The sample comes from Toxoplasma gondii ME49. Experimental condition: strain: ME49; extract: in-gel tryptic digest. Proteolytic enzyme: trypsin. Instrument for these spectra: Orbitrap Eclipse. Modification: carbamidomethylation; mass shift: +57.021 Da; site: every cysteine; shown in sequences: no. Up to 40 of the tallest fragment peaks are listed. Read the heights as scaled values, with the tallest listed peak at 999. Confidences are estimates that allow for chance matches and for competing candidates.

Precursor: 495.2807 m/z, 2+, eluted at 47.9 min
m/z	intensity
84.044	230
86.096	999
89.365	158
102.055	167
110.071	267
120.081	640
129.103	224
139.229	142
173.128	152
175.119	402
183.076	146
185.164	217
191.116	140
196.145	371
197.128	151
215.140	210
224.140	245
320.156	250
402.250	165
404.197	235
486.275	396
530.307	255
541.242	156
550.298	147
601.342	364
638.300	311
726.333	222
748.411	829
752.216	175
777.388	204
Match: QLFAQLNR, very high
Mods: none
Formula: C44H72N14O12
Theoretical neutral mass: 988.5454 Da
Share of listed intensity explained: 53%
Bond coverage: 5 of 7
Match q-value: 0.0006
From protein: Transmembrane protein (TGME49_262980, A0A125YGR6)
Position in protein: 102-109
Species: Toxoplasma gondii
Precursor neutral mass: 988.547 Da
Order taken from the database: Q1-L2, L6-N7
Annotation:
imm(Q-NH3) 84.044
imm(L/I) 86.096
imm(F) 120.081
y1 175.119
b2-H2O 224.140
y3 402.250
precursor-H2O^2 486.275
y4 530.307
y5 601.342
y6 748.411